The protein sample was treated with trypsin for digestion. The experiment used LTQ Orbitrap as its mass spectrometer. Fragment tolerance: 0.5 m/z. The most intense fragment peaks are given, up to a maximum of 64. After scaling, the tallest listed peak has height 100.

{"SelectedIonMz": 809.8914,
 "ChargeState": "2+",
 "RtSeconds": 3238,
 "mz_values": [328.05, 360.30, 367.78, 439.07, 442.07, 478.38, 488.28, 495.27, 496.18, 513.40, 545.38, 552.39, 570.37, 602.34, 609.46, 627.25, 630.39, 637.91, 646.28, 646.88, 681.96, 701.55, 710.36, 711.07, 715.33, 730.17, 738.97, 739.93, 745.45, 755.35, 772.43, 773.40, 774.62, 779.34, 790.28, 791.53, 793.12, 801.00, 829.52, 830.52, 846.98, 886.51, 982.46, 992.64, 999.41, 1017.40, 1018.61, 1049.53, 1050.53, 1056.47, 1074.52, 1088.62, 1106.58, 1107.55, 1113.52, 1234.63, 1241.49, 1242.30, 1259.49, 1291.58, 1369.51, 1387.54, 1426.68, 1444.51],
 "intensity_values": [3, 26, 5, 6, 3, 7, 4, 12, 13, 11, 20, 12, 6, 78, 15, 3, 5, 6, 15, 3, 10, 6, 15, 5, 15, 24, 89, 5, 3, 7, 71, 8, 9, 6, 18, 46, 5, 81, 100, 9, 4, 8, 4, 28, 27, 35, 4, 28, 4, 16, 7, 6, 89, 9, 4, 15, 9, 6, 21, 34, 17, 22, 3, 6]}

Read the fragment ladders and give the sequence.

The precursor is at m/z 809.8914, its charge is 2+, and its neutral mass is 1617.768 Da.

y ladder, starting at 19.018 for water plus a proton, read from the C-terminus:
y? 360.30: +341.28 = an unread stretch
y? 488.28: +127.98 = K/Q
y? 545.38: +57.10 = G
y? 602.34: +56.96 = G
y? 715.33: +112.99 = L/I
y? 772.43: +57.10 = G
y? 829.52: +57.09 = G
y? 992.64: +163.12 = Y
y? 1049.53: +56.89 = G
y? 1106.58: +57.05 = G
y? 1234.63: +128.05 = K/Q
y? 1291.58: +56.95 = G
Step from the last y ion to MH+: 327.20 = an unread stretch

b series, reading in from the N-terminus, initial value a proton (1.007):
b? 328.05: +327.04 = an unread stretch
b? 513.40: +185.35 = perhaps A + N, or G + K/Q (order unknown)
b? 570.37: +56.97 = G
b? 627.25: +56.88 = G
b? 790.28: +163.03 = Y
b? 1017.40: +227.12 = perhaps A + R, or K/Q + V, or L/I + N (order unknown)
b? 1074.52: +57.12 = G
b? 1259.49: +184.97 = perhaps A + N, or G + K/Q (order unknown)
b? 1387.54: +128.05 = perhaps K/Q, or A + G (order unknown)
b? 1444.51: +56.97 = G
Last b -> MH+ - H2O (whole peptide): 156.25 = R

So far the sequence reads [327.04 Da]G(K/Q)GGYGGLGG(K/Q)[128.05 Da]GR, with masses in place of the unread parts. Any L could be I.

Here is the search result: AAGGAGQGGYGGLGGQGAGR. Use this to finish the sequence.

Gap 327.04 -> AAGGA (327.154)
Gap 128.05 -> GA (128.059)
Peptide mass: 1617.761 Da (calculated).

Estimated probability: 99%
Assigned peaks: b5 328.05, y4 360.30, y5 488.28, b7-H2O 495.27, b7-NH3 496.18, b7 513.40, y6 545.38, b8-H2O 552.39, b8 570.37, y7 602.34, b9 627.25, y15++ 646.28, y16++ 681.96, y17++ 710.36, y8 715.33, y18++ 738.97, y9-NH3 755.35, y9 772.43, y19++ 774.62, b10 790.28, prec-H2O++ 801.00, y10 829.52, y10 13C 830.52, b12-H2O 886.51, y11 992.64, b13-H2O 999.41, b13 1017.40, y12 1049.53, y12 13C 1050.53, b14-H2O 1056.47, b14 1074.52, y13-H2O 1088.62, y13 1106.58, y13 13C 1107.55, b15-H2O 1113.52, y14 1234.63, b16-H2O 1241.49, b16-H2O 13C 1242.30, b16 1259.49, y15 1291.58, b18-H2O 1369.51, b18 1387.54, b19-H2O 1426.68, b19 1444.51